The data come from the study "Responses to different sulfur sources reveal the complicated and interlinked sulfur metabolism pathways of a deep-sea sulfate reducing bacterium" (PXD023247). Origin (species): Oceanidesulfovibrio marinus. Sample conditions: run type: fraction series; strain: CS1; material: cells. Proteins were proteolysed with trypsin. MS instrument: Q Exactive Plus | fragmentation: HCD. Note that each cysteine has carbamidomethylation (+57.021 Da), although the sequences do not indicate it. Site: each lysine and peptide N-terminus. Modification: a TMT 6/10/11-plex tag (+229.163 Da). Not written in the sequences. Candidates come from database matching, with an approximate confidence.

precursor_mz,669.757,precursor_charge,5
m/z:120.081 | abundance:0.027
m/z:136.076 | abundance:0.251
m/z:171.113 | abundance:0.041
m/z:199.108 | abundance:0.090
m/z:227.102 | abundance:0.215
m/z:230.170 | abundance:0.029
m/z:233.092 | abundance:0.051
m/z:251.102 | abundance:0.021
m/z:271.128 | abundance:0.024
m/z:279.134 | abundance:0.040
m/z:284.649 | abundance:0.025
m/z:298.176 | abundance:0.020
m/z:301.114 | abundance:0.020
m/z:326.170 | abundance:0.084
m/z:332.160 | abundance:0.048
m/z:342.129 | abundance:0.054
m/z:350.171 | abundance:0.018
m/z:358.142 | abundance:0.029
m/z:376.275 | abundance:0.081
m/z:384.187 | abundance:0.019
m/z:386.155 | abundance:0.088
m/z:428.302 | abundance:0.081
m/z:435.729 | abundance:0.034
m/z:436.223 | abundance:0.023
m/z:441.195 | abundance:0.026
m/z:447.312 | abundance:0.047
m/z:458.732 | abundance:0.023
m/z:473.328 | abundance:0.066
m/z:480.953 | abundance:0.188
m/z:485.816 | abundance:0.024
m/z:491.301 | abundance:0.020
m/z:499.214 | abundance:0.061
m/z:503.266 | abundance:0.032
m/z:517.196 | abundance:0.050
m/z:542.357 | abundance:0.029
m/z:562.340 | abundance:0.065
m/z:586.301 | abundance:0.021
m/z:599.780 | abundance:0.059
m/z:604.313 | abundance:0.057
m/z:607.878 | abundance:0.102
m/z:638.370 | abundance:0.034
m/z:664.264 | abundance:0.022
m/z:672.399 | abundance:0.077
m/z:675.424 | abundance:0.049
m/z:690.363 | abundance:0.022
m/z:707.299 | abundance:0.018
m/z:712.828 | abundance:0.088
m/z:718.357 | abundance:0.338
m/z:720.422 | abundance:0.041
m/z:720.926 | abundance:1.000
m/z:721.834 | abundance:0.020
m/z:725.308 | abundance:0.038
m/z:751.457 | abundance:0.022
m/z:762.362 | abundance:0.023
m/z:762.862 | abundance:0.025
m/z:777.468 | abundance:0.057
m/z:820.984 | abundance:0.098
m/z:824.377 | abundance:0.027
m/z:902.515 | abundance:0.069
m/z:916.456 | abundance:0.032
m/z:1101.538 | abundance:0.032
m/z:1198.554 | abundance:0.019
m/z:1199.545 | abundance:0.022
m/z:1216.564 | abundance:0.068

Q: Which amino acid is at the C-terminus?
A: That is lysine (K).

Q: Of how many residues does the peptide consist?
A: The peptide has 26 residues.

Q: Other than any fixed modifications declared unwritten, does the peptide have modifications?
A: Modifications to report: none.

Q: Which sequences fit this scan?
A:
#1 EGSTNPTGQDPEVYSLPEMIDILRPK (confidence 0.99)

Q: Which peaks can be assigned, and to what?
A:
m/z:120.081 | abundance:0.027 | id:n/a
m/z:136.076 | abundance:0.251 | id:immonium Y
m/z:171.113 | abundance:0.041 | id:int PT-CO
m/z:199.108 | abundance:0.090 | id:int PT
m/z:227.102 | abundance:0.215 | id:int PE
m/z:230.170 | abundance:0.029 | id:whole tag
m/z:233.092 | abundance:0.051 | id:int YS-H2O
m/z:251.102 | abundance:0.021 | id:int YS
m/z:271.128 | abundance:0.024 | id:n/a
m/z:279.134 | abundance:0.040 | id:n/a
m/z:284.649 | abundance:0.025 | id:n/a
m/z:298.176 | abundance:0.020 | id:int SLP
m/z:301.114 | abundance:0.020 | id:int GQD
m/z:326.170 | abundance:0.084 | id:int PEV
m/z:332.160 | abundance:0.048 | id:int VYS-H2O
m/z:342.129 | abundance:0.054 | id:int DPE
m/z:350.171 | abundance:0.018 | id:int VYS
m/z:358.142 | abundance:0.029 | id:int PEM
m/z:376.275 | abundance:0.081 | id:y1
m/z:384.187 | abundance:0.019 | id:int PTGQ
m/z:386.155 | abundance:0.088 | id:n/a
m/z:428.302 | abundance:0.081 | id:y5++
m/z:435.729 | abundance:0.034 | id:n/a
m/z:436.223 | abundance:0.023 | id:n/a
m/z:441.195 | abundance:0.026 | id:int DPEV
m/z:447.312 | abundance:0.047 | id:n/a
m/z:458.732 | abundance:0.023 | id:n/a
m/z:473.328 | abundance:0.066 | id:y2
m/z:480.953 | abundance:0.188 | id:y10+++
m/z:485.816 | abundance:0.024 | id:y6++
m/z:491.301 | abundance:0.020 | id:n/a
m/z:499.214 | abundance:0.061 | id:int PTGQD
m/z:503.266 | abundance:0.032 | id:b3
m/z:517.196 | abundance:0.050 | id:n/a
m/z:542.357 | abundance:0.029 | id:y7++
m/z:562.340 | abundance:0.065 | id:n/a
m/z:586.301 | abundance:0.021 | id:b4-H2O
m/z:599.780 | abundance:0.059 | id:n/a
m/z:604.313 | abundance:0.057 | id:b4
m/z:607.878 | abundance:0.102 | id:y8++
m/z:638.370 | abundance:0.034 | id:n/a
m/z:664.264 | abundance:0.022 | id:n/a
m/z:672.399 | abundance:0.077 | id:y9++
m/z:675.424 | abundance:0.049 | id:n/a
m/z:690.363 | abundance:0.022 | id:a5
m/z:707.299 | abundance:0.018 | id:n/a
m/z:712.828 | abundance:0.088 | id:n/a
m/z:718.357 | abundance:0.338 | id:b5
m/z:720.422 | abundance:0.041 | id:n/a
m/z:720.926 | abundance:1.000 | id:y10++
m/z:721.834 | abundance:0.020 | id:n/a
m/z:725.308 | abundance:0.038 | id:n/a
m/z:751.457 | abundance:0.022 | id:n/a
m/z:762.362 | abundance:0.023 | id:n/a
m/z:762.862 | abundance:0.025 | id:n/a
m/z:777.468 | abundance:0.057 | id:y11++
m/z:820.984 | abundance:0.098 | id:y12++
m/z:824.377 | abundance:0.027 | id:n/a
m/z:902.515 | abundance:0.069 | id:y13++
m/z:916.456 | abundance:0.032 | id:b7
m/z:1101.538 | abundance:0.032 | id:b9
m/z:1198.554 | abundance:0.019 | id:b10-H2O
m/z:1199.545 | abundance:0.022 | id:b10-NH3
m/z:1216.564 | abundance:0.068 | id:b10

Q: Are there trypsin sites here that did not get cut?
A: It has none.

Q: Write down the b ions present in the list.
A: b3, b4, b5, b7, b9 and b10.

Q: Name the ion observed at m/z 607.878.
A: What appears at m/z 607.878 is y8++, namely the last 8 residues (MIDILRPK), charge 2+.

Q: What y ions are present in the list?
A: y1, y2, y5, y6, y7, y8, y9, y10, y11, y12 and y13.